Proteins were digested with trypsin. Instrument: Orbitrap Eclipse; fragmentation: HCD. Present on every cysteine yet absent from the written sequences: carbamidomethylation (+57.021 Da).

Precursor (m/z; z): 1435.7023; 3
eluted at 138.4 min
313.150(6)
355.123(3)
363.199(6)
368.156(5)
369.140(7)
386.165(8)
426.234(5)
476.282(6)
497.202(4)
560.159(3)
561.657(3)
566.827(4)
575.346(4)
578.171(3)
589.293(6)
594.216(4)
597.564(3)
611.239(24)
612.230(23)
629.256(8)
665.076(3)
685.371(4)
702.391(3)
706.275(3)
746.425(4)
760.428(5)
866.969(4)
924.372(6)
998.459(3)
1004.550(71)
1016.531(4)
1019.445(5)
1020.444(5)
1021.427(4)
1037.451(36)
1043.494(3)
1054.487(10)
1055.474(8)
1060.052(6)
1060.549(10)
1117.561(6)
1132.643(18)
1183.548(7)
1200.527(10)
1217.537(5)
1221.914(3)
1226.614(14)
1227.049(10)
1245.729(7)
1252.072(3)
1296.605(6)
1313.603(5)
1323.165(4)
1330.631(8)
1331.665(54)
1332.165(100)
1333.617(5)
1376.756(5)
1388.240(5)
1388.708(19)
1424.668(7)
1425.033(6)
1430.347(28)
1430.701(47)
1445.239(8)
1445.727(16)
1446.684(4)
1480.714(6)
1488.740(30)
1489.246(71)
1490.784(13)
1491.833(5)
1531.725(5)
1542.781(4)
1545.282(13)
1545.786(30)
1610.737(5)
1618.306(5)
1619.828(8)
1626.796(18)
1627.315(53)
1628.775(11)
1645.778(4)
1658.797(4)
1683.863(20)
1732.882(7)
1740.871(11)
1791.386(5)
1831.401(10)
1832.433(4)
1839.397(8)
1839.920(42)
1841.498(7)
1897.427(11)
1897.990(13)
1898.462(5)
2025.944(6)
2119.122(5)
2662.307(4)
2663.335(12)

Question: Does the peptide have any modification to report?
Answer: Yes. Reportable: cyclisation to pyroglutamate on the N-terminus and oxidation on M18.

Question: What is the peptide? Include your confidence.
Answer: [-17.0265]-QQEQDPTNLYISNLPLSM[+15.9949]DEQELENMLKPFGQVISTR (0.90)

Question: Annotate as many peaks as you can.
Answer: 1004.55 -> y9, 1037.45 -> b9, 612.23 -> b5, 1132.64 -> y10, 1200.53 -> b10, 1060.55 -> y18²⁺ 13C, 1619.83 -> y14, 386.17 -> int. QEQ, 1330.63 -> y23-H2O²⁺, 1245.73 -> y11, 369.14 -> b3, 1060.05 -> y18²⁺, 313.15 -> int. PTN, 924.37 -> b8, 1117.56 -> y19²⁺, 363.20 -> y3, 476.28 -> y4, 1313.60 -> b11, 1610.74 -> b14-NH3, 760.43 -> y7, 2119.12 -> y18, 368.16 -> int. QEQ-H2O, 1020.44 -> b9-NH3, 1376.76 -> y12, 1019.45 -> b9-H2O, 426.23 -> int. PTNL, 497.20 -> b4, 566.83 -> y10²⁺, 866.97 -> y15²⁺, 575.35 -> y5, 594.22 -> b5-H2O

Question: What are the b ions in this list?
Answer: b3, b4, b5, b8, b9, b10 and b11.

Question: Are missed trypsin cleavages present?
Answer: No missed cleavages.

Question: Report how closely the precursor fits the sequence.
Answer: The deviation from the calculated m/z of 1435.6945 is +5.4 ppm.

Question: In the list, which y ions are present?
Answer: y3, y4, y5, y7, y9, y10, y11, y12, y14, y15, y18 and y19.